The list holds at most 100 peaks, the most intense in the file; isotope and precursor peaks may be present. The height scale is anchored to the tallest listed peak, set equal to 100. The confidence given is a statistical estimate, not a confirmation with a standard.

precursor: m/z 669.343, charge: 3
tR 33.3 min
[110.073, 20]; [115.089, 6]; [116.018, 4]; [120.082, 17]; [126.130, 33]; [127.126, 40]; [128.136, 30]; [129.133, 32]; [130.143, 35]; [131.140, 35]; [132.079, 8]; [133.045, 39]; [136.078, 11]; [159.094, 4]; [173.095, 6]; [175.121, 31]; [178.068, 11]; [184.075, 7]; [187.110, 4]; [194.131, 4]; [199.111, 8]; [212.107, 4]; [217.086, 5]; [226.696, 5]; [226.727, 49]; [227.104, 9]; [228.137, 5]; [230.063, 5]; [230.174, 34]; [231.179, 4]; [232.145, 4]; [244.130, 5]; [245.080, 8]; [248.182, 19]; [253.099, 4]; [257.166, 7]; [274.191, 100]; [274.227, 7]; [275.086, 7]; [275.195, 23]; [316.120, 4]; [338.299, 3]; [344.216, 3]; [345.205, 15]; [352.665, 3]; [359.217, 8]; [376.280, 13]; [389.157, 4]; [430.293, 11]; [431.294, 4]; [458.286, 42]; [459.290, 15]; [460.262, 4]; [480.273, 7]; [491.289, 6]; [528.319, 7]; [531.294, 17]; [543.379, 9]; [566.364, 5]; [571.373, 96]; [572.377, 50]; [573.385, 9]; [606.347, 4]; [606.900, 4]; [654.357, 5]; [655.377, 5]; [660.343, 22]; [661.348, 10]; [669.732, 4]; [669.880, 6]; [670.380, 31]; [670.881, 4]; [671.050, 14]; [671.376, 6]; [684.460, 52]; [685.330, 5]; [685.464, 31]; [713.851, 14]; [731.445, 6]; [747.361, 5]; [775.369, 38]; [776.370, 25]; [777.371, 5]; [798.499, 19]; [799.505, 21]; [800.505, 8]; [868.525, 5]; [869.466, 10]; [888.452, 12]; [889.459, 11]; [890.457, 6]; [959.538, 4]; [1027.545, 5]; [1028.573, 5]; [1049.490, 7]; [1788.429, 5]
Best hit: [+229.1629]-DLLLNC[+57.0215]C[+57.0215]IDEAADVR
ID confidence: very strong
Modified residues: a TMT 6/10/11-plex tag on the N-terminus, carbamidomethylation on C6 and carbamidomethylation on C7
Matched intensity: 68%
Bonds covered: 12 of 14
Measured neutral mass: 2005.007 Da
Peak assignments: 126.130 -> tag reporter; 127.126 -> tag reporter; 128.136 -> tag reporter; 129.133 -> tag reporter; 130.143 -> tag reporter; 131.140 -> tag reporter; 133.045 -> immonium C(cam); 175.121 -> y1; 217.086 -> internal DE-CO; 228.137 -> internal LN; 230.174 -> whole tag; 231.179 -> whole tag M+1; 245.080 -> internal DE; 257.166 -> y2-NH3; 274.191 -> y2; 275.086 -> internal NC[+57.0215]; 275.195 -> y2 M+1; 316.120 -> internal DEA; 345.205 -> b1; 389.157 -> internal C[+57.0215]ID; 430.293 -> a2; 431.294 -> a2 M+1; 458.286 -> b2; 459.290 -> b2 M+1; 460.262 -> y4; 531.294 -> y5; 543.379 -> a3; 571.373 -> b3; 572.377 -> b3 M+1; 573.385 -> b3 M+2; 660.343 -> y6; 661.348 -> y6 M+1; 684.460 -> b4; 685.464 -> b4 M+1; 775.369 -> y7; 776.370 -> y7 M+1; 777.371 -> y7 M+2; 798.499 -> b5; 888.452 -> y8; 889.459 -> y8 M+1; 890.457 -> y8 M+2

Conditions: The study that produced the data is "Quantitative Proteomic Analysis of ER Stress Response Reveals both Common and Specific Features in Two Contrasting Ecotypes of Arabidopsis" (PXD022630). Species sampled: Arabidopsis thaliana. Sample details: material: whole seedlings. The enzyme used for digestion was trypsin. Fragmentation was carried out by HCD, with Q Exactive as the instrument.